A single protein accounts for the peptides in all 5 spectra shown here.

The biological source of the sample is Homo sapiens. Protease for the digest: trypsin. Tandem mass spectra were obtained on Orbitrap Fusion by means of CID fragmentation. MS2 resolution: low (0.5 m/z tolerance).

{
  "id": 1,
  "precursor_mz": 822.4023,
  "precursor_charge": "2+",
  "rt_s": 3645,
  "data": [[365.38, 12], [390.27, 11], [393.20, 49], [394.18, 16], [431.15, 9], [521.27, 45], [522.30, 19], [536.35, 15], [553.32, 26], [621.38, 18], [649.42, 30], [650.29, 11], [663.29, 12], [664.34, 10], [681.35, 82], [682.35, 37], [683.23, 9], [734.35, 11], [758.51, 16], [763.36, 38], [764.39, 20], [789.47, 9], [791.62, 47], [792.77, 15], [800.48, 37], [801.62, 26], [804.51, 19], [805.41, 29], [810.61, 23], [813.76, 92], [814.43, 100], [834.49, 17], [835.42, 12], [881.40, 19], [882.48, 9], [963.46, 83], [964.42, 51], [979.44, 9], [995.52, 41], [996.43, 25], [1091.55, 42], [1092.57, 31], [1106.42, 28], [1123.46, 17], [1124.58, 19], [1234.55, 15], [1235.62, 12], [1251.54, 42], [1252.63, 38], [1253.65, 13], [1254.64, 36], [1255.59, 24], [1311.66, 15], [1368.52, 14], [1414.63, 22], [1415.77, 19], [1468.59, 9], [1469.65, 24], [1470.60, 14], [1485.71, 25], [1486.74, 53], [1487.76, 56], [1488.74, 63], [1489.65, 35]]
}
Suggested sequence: (tmt)-YQQNAEQYGGTR 0.99
Annotated peaks: 365.38 is a1; 390.27 is y4; 393.20 is b1; 394.18 is b1+i; 521.27 is b2; 522.30 is b2+i; 536.35 is y5-17; 553.32 is y5; 621.38 is a3; 649.42 is b3; 650.29 is b3+i; 663.29 is y6-18; 681.35 is y6; 682.35 is y6+i; 763.36 is b4; 764.39 is b4+i; 813.76 is precursor-18(2+); 834.49 is b5; 881.40 is y8; 882.48 is y8+i; 963.46 is b6; 964.42 is b6+i; 995.52 is y9; 996.43 is y9+i; 1091.55 is b7; 1092.57 is b7+i; 1123.46 is y10; 1234.55 is y11-17; 1235.62 is y11-17+i; 1251.54 is y11; 1252.63 is y11+i; 1254.64 is b8; 1255.59 is b8+i; 1311.66 is b9; 1368.52 is b10; 1469.65 is b11; 1470.60 is b11+i

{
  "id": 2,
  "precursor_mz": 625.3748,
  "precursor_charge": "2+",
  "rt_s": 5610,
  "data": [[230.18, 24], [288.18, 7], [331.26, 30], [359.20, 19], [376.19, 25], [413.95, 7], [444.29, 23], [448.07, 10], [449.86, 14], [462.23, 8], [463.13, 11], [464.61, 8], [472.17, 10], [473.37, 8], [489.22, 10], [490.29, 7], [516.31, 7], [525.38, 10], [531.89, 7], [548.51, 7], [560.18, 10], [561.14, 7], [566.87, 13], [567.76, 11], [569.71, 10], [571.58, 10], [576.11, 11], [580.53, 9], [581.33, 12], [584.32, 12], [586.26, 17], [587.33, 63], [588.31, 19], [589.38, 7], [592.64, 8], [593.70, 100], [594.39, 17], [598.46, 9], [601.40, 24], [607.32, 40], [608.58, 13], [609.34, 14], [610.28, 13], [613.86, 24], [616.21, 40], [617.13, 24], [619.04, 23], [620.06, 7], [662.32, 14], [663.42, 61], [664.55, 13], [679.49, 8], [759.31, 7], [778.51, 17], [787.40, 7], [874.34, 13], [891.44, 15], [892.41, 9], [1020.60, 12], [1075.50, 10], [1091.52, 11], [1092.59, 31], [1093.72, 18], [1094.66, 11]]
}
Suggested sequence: (tmt)-ELDSLSK(tmt) 0.98
Annotated peaks: 331.26 is a1; 359.20 is b1; 376.19 is y1; 444.29 is a2; 472.17 is b2; 587.33 is b3; 588.31 is b3+i; 616.21 is precursor-18(2+); 663.42 is y4; 664.55 is y4+i; 778.51 is y5; 787.40 is b5; 891.44 is y6; 892.41 is y6+i

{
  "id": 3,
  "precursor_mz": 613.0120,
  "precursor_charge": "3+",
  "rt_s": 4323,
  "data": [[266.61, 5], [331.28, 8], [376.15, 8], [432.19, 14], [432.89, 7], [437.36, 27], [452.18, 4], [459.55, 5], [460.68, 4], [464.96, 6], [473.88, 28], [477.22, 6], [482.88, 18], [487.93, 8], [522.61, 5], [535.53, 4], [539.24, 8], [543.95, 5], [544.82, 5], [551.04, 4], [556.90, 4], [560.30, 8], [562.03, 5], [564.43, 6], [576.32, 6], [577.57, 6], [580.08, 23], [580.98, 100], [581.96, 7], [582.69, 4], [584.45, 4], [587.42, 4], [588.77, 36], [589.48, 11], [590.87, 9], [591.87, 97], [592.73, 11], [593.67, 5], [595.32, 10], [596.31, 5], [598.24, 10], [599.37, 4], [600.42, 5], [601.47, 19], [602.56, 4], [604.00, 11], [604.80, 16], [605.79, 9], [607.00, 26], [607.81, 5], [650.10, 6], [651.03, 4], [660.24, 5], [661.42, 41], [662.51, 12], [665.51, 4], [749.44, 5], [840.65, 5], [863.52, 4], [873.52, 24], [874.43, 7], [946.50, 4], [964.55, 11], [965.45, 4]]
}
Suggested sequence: (tmt)-AHTPLNTPDPSTK(tmt) 0.99
Annotated peaks: 331.28 is y4(2+); 376.15 is y1; 432.19 is b6(2+); 437.36 is y6(2+); 473.88 is b7-18(2+); 477.22 is y2; 482.88 is b7(2+); 487.93 is y7(2+); 539.24 is b3; 544.82 is y8(2+); 564.43 is y3; 580.08 is b9-18(2+); 588.77 is b9(2+); 601.47 is y9(2+); 607.00 is precursor-18(3+); 650.10 is y10(2+); 661.42 is y4; 662.51 is y4+i; 749.44 is b5; 863.52 is b6; 873.52 is y6; 874.43 is y6+i; 964.55 is b7; 965.45 is b7+i

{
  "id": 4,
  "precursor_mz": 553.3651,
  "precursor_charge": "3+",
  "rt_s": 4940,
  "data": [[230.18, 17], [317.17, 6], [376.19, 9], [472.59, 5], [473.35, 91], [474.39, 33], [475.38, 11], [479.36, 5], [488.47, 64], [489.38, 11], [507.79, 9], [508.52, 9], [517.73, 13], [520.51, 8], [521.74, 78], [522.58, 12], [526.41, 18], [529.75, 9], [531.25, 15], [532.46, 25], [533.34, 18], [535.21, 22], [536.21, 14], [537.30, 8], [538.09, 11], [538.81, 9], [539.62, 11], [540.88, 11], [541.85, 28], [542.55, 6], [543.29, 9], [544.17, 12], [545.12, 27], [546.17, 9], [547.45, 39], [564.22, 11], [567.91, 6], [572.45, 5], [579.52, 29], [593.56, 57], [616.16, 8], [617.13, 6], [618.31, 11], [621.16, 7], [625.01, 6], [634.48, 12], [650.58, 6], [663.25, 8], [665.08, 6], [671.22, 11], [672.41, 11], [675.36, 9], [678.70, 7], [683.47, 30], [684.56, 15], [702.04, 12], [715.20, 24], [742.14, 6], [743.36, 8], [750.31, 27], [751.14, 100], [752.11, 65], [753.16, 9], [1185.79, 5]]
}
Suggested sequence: (tmt)-STLSK(tmt)PIPK(tmt) 0.99
Annotated peaks: 317.17 is b1; 376.19 is y1; 473.35 is y2; 474.39 is y2+i; 479.36 is b5-18(2+); 488.47 is b5(2+); 531.25 is b3; 547.45 is precursor-18(3+); 564.22 is y6(2+); 593.56 is b7(2+); 618.31 is b4; 621.16 is y7(2+); 683.47 is y4; 684.56 is y4+i; 1185.79 is b7

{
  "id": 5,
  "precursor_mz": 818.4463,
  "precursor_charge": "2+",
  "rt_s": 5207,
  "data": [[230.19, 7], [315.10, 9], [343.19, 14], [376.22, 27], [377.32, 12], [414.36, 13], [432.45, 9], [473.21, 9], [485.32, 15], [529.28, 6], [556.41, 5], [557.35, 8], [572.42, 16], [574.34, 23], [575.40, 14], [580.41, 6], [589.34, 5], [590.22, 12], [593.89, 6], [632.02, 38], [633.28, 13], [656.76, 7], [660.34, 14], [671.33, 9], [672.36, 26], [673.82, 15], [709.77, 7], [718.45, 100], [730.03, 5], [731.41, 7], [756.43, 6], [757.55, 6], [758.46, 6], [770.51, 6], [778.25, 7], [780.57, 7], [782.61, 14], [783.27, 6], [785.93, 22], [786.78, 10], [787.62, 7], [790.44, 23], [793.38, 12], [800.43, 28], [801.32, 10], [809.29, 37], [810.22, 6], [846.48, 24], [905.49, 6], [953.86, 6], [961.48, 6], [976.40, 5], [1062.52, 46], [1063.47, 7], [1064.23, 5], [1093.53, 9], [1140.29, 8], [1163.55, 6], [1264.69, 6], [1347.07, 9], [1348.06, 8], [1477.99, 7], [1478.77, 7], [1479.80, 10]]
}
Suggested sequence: (tmt)-LSTEADTDTPK(tmt) 0.99
Annotated peaks: 315.10 is a1; 343.19 is b1; 376.22 is y1; 473.21 is y2; 556.41 is y3-18; 557.35 is y3-17; 574.34 is y3; 660.34 is b4; 671.33 is y4-18; 672.36 is y4-17; 731.41 is b5; 790.44 is y5; 809.29 is precursor-18(2+); 846.48 is b6; 905.49 is y6; 976.40 is y7; 1062.52 is b8; 1063.47 is b8+i; 1163.55 is b9

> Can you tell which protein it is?
Histone-lysine N-methyltransferase SETD2 (SETD2, Q9BYW2).